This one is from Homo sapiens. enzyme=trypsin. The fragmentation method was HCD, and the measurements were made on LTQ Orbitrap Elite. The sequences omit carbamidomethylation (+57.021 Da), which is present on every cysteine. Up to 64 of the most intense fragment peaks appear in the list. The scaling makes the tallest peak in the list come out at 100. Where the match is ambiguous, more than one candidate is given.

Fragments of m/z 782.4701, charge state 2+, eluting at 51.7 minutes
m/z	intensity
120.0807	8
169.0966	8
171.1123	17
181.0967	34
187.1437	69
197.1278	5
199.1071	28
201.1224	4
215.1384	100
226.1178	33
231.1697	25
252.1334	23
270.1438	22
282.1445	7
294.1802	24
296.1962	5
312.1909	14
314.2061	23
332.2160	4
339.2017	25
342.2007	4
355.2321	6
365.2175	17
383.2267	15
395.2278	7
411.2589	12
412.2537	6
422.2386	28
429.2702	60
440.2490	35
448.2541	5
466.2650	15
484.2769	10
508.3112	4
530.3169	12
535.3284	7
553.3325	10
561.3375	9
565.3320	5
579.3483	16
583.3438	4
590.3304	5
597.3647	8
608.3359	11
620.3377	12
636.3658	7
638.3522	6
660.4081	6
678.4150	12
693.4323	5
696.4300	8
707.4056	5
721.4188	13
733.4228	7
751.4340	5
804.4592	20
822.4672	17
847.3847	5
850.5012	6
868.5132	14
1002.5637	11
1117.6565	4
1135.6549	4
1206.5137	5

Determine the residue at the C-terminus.
Residue: valine (V).

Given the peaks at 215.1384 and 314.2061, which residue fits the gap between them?
Observed 99.0677, residue mass 99.0684, matched to valine (V).

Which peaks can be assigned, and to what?
y2 (231.1697); y3 (332.2160); y4 (429.2702); y5 (530.3169); y8 (868.5132); b2 (215.1384); b3 (314.2061); b4 (411.2589); b6 (583.3438); b7 (696.4300); y8-H2O (850.5012); b2-H2O (197.1278); b3-H2O (296.1962); b6-H2O (565.3320); b7-H2O (678.4150); b11-H2O (1117.6565); a2 (187.1437); int PAT-H2O (252.1334); int PAT (270.1438); int TLP-H2O (294.1802); int TLP (312.1909); int LPQ (339.2017); int PATL (383.2267); int TLPQ (440.2490); int PATLPQ (608.3359); int PQLTPT (638.3522)

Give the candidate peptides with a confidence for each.
TIVPATLPQLTPTLV
Est. probability: 0.99

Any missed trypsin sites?
Missed cleavages: none.

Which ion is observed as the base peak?
You are looking at b2 at m/z 215.1384, which corresponds to the first 2 residues (TI), charge 1+.